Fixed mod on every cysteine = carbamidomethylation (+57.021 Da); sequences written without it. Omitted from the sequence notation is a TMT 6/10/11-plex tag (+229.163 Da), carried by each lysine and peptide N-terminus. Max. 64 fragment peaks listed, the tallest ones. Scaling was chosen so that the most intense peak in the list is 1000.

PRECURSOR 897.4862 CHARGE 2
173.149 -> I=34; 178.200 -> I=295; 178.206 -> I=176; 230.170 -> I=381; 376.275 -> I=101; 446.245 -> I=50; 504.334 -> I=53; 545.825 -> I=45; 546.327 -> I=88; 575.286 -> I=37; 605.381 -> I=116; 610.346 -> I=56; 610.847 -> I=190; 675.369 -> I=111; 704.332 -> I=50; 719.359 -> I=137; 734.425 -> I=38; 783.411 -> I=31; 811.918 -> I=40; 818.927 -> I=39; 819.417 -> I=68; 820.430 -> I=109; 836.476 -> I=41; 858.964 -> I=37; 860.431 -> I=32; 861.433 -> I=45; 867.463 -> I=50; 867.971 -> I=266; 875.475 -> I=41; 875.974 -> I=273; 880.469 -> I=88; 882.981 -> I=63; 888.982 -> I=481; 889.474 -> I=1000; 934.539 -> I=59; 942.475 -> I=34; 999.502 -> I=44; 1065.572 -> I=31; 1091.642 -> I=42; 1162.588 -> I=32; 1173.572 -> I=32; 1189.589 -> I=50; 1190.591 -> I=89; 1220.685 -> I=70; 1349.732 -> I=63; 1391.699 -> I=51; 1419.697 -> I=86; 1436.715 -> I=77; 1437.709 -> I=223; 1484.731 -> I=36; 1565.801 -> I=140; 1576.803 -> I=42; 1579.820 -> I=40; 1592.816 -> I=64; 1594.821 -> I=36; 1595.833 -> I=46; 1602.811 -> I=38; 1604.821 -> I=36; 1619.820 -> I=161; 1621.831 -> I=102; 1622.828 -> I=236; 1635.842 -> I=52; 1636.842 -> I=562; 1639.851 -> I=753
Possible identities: {"SEEERVTETQK": "99%"}
Chemical formula: C69[13C]8H130N18[15N]2O28
Mass error: +0.3 ppm
Bond coverage: 8 of 10
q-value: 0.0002
Source protein: Radixin (Rdx, P26043)
Taxon: Mus musculus
Precursor neutral mass: 1792.958 Da
Order not fixed by the main ion series: S1-E2, V6-T7
Fragment assignments: 376.275 [y1+], 504.334 [y2+], 605.381 [y3+], 734.425 [y4+], 934.539 [y6+], 545.825 [y7++], 610.346 [y8++], 446.245 [b2+], 575.286 [b3+], 704.332 [b4+], 860.431 [b5+], 1189.589 [b8+], 942.475 [b6-NH3+], 230.170 [tag ion]

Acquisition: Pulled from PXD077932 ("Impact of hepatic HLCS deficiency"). This one is from Mus musculus. The sample: run type: fraction series; material: liver; genotype: Hlcs floxed; time: 24 h fasted; tmt mix: eGFP-injected control and iCre-injected Hlcs liver knockout; fraction: 4. The digestion used trypsin. MS2 spectra: HCD, acquired on Orbitrap Fusion Lumos.